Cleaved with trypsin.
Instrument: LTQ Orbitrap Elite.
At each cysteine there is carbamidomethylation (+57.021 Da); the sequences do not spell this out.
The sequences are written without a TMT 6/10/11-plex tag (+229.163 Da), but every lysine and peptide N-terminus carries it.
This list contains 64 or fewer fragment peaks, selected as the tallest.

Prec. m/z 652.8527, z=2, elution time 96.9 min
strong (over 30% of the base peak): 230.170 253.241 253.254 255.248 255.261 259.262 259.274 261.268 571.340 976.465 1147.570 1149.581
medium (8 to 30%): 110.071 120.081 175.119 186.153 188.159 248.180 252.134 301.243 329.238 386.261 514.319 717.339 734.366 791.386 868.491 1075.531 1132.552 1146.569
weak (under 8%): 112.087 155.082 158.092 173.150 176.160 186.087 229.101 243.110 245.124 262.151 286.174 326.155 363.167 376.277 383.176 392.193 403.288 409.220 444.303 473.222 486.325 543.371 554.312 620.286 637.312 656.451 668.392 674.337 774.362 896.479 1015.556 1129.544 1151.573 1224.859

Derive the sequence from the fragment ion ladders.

Given a precursor m/z of 652.8527 and a charge of 2+, the neutral mass equals 1303.691 Da.

y ladder (C-terminus first), start = water + proton (19.018):
y1 175.119: +156.101 = R
y2 262.151: +87.032 = S
y3 409.220: +147.069 = F
y5 637.312: +228.092 = a mass that would fit D + L/I, or E + V, or M + P, or N + N
y6 734.366: +97.054 = P
y7 791.386: +57.020 = G
y9 976.465: +185.079 = a mass that would fit A + N, or G + Q
What is left from the last y ion to MH+: 328.23 = V with the terminal +229.16

The b series is read from the N-terminus and starts from a proton (1.007):
b1 329.238: +328.231 = V with the terminal +229.16
b2 386.261: +57.023 = G
b3 514.319: +128.058 = Q
b4 571.340: +57.021 = G
b5 668.392: +97.052 = P
b7 896.479: +228.087 = a mass that would fit M + P, or N + N
Mass difference, last b ion to MH+ minus H2O: 390.21 = an unresolved gap

Putting the steps together: VGQGP[228.087 Da]FSR. This is not a full sequence.

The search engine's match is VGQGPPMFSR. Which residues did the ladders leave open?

228.087: PM, 228.093 by calculation
The whole peptide comes to 1303.691 Da, against 1303.691 measured.

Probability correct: 99%
Fragment assignments: R-NH3 immonium 112.087; F immonium 120.081; y1-NH3 158.092; y1 175.119; cleaved tag 230.170; internal GQG 243.110; y2-NH3 245.124; internal GPP 252.134; y2 262.151; a1 301.243; internal PPM 326.155; b1 329.238; internal GPPM 383.176; b2 386.261; y3-NH3 392.193; y3 409.220; internal PPMF 473.222; a3 486.325; b3 514.319; b4-NH3 554.312; b4 571.340; y5-NH3 620.286; y5 637.312; b5 668.392; y6-NH3 717.339; y6 734.366; y7-NH3 774.362; y7 791.386; a7 868.491; b7 896.479; y9 976.465